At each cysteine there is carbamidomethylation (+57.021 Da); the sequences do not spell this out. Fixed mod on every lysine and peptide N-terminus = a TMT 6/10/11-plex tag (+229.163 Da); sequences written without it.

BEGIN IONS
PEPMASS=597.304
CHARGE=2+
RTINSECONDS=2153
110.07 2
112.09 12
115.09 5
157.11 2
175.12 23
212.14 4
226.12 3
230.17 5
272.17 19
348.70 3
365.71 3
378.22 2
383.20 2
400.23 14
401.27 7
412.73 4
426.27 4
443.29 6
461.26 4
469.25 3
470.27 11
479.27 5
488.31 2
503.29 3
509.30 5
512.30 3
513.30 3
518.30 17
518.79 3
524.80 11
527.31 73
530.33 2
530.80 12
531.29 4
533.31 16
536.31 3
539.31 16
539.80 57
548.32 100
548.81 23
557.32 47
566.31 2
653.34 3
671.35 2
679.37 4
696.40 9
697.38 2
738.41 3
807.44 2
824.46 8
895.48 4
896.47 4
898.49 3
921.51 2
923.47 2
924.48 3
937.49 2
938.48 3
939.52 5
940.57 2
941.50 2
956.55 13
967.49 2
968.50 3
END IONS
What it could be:
* GSRPQS[Phospho]PR: 65%
* GRSPQS[Phospho]PR: 35%
These differ by one swap of neighbours.
Peak identities (top candidate):
- prec-H3PO4++, 548.32
- y1+, 175.12
- y2+, 272.17
- Imm-R-NH3, 112.09
- b6-H3PO4+, 824.46
- intact tag, 230.17
- b6-H3PO4++, 412.73
- b7-H3PO4++, 461.26
- y4-H3PO4+, 469.25
- b5-NH3+, 738.41
- b3-NH3+, 513.30
- b7-H3PO4+, 921.51
- b5++, 378.22
- y1-H2O+, 157.11
- y5-H3PO4+, 566.31
- b3+, 530.33

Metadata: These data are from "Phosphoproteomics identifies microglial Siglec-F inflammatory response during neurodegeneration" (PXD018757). Sample: Mus musculus. Sample conditions: method: TMT labelled, phosphopeptide enrichment, LC-MS/MS. Proteolysis was carried out with trypsin. Fragmentation mode: HCD.